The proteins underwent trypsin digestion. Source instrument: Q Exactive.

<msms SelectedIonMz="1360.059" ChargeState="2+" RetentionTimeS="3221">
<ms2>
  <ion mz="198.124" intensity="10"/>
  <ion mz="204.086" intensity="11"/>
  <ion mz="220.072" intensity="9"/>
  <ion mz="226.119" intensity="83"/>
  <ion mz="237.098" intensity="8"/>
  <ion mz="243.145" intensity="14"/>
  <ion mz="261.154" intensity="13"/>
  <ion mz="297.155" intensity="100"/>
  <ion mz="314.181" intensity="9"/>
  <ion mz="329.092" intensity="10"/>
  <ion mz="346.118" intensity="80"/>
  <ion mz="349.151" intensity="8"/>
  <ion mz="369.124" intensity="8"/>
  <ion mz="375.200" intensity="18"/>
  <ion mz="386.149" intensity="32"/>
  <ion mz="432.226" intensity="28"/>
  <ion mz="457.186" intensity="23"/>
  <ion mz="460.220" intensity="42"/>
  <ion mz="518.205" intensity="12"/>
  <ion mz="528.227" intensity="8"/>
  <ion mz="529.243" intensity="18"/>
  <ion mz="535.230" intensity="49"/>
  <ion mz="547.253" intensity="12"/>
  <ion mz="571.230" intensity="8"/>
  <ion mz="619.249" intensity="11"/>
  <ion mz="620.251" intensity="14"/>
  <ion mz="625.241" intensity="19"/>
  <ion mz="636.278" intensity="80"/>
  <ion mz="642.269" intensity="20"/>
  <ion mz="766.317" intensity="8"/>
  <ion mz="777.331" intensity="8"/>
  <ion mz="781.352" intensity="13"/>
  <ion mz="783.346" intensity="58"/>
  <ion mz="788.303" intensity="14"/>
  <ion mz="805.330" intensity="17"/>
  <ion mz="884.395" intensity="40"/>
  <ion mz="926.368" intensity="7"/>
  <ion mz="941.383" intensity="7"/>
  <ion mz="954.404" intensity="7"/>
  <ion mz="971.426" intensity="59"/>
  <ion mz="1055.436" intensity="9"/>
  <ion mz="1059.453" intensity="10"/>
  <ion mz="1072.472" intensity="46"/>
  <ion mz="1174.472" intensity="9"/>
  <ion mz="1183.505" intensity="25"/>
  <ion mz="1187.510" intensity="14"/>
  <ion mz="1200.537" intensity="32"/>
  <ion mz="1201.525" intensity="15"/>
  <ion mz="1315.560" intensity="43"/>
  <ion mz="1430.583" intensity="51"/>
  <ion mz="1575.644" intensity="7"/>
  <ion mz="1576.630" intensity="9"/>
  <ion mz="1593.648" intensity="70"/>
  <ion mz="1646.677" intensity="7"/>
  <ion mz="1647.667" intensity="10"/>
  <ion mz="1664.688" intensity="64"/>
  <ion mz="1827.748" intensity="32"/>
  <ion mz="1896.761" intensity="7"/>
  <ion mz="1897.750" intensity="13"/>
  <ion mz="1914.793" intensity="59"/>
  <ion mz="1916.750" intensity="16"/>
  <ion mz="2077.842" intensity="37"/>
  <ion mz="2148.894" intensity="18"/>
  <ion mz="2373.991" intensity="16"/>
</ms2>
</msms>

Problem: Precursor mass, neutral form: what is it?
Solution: In daltons, 2718.103, from (m/z − 1.00728) × 2.

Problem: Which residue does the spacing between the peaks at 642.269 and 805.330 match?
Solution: gap=163.061; residue=tyrosine (Y); residue mass=163.063

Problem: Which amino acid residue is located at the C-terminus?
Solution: Lysine, written K.

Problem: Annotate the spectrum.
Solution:
261.15,y2 +NK
375.20,y3 +N
535.23,y4 +C(+57.02)
636.28,y5 +T
783.35,y6 +F
884.40,y7 +T
971.43,y8 +S
1072.47,y9 +T
1200.54,y10 +Q
1315.56,y11 +D
1430.58,y12 +D
1593.65,y13 +Y
1664.69,y14 +A
1827.75,y15 +Y
1914.79,y16 +S
2077.84,y17 +Y
2148.89,y18 +A
2373.99,y20 +PQ
1187.51,y20 2+
346.12,b3 +NAC(+57.02)
571.23,b5 +PQ
642.27,b6 +A
805.33,b7 +Y
1055.44,b9 +SY
243.15,y2-H2O
518.21,y4-NH3
619.25,y5-NH3
766.32,y6-NH3
954.40,y8-NH3
1183.51,y10-NH3
1575.64,y13-H2O
1576.63,y13-NH3
1646.68,y14-H2O
1896.76,y16-H2O
1897.75,y16-NH3
329.09,b3-NH3
625.24,b6-NH3
788.30,b7-NH3
777.33,a7
198.12,internal PQ-CO
226.12,internal PQ
297.16,internal PQA
386.15,internal C(+57.02)PQ
457.19,internal AC(+57.02)PQ
460.22,internal PQAY
547.25,internal PQAYS
1647.67,y14-H2O M+1

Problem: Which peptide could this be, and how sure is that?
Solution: NAC(+57.02)PQAYSYAYDDQTSTFTC(+57.02)NNK (confident)

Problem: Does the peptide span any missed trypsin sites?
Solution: There are none.

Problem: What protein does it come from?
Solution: Thaumatin-like protein (DPMN_098697, A0A9D4LCL7), residues 206 to 228.

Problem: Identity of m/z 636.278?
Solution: The ion y5 gives the peak at m/z 636.278; it corresponds to the last 5 residues (TCNNK), charge 1+.